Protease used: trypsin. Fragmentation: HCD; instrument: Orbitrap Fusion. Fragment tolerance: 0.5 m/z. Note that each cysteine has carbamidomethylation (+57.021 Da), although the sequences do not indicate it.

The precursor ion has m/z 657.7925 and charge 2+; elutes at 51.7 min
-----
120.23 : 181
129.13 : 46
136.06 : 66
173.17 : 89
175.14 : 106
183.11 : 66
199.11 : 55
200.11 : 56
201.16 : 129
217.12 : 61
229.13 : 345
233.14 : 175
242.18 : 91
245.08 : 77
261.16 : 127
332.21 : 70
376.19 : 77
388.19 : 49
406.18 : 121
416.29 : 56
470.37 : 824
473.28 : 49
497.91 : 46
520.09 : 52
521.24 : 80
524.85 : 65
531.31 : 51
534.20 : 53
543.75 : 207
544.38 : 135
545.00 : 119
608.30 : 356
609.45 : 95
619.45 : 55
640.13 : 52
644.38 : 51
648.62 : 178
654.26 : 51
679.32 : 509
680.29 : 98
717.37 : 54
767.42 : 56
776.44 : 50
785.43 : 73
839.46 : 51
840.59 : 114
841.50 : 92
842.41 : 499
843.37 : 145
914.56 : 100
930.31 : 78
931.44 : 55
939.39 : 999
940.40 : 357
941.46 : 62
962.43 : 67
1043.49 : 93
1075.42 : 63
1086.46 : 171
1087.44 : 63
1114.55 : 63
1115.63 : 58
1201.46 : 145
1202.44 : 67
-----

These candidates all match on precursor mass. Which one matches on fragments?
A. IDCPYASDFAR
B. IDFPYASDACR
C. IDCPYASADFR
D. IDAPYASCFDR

(B)
Matching b and y ions: 5 for A, 14 for B, 5 for C and 5 for D.

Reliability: confident
Labelled peaks:
| m/z | ion |
|---|---|
| 120.23 | imm. F |
| 136.06 | imm. Y |
| 175.14 | y1 |
| 201.16 | a2 |
| 229.13 | b2 |
| 376.19 | b3 |
| 388.19 | y3-H2O |
| 406.18 | y3 |
| 470.37 | y8²⁺ |
| 473.28 | b4 |
| 521.24 | y4 |
| 543.75 | y9²⁺ |
| 608.30 | y5 |
| 609.45 | y5 iso1 |
| 648.62 | prec-H2O²⁺ |
| 679.32 | y6 |
| 680.29 | y6 iso1 |
| 776.44 | b7-H2O |
| 842.41 | y7 |
| 843.37 | y7 iso1 |
| 939.39 | y8 |
| 940.40 | y8 iso1 |
| 962.43 | b9-H2O |
| 1086.46 | y9 |
| 1087.44 | y9 iso1 |
| 1201.46 | y10 |
| 1202.44 | y10 iso1 |